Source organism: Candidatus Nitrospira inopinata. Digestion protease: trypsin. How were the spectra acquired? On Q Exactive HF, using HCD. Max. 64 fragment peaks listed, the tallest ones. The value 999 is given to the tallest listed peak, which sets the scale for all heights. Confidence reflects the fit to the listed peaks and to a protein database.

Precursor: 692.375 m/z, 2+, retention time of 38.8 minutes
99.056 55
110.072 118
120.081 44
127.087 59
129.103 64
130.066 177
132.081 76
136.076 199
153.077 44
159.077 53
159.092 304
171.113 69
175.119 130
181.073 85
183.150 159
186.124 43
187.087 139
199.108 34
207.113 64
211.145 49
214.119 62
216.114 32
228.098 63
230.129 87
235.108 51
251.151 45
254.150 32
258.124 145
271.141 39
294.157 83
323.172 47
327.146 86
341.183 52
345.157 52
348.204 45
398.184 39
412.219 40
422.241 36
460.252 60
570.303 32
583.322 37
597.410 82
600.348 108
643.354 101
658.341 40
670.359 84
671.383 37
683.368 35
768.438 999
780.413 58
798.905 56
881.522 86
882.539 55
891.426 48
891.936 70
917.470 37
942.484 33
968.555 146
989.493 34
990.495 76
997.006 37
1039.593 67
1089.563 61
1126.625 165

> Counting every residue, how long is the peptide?
14 residues in total.

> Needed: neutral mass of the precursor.
1382.735 Da = 2 × (m/z − 1.00728).

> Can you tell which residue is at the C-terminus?
It is arginine (R).

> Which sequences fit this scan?
AWSASLPAPGTGLR (99%)

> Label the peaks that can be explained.
159.08 internal-SA | 159.09 immonium W | 171.11 internal-GL | 175.12 y1 | 183.15 internal-LP-28 | 211.15 internal-LP | 230.13 a2 | 258.12 b2 | 323.17 internal-PAPG | 327.15 b3-18 | 345.16 b3 | 398.18 b4-18 | 583.32 y6-17 | 600.35 y6 | 671.38 y7 | 683.37 precursor-18^2+ | 768.44 y8 | 881.52 y9 | 968.56 y10 | 1039.59 y11 | 1126.63 y12

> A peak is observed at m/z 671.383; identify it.
The peak at m/z 671.383 is the ion y7, which here means the last 7 residues (APGTGLR), charge 1+.

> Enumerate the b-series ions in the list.
b2 and b3.

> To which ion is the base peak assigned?
Peak at m/z 768.438, assigned y8: the last 8 residues (PAPGTGLR), charge 1+.

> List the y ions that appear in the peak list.
y1, y6, y7, y8, y9, y10, y11 and y12.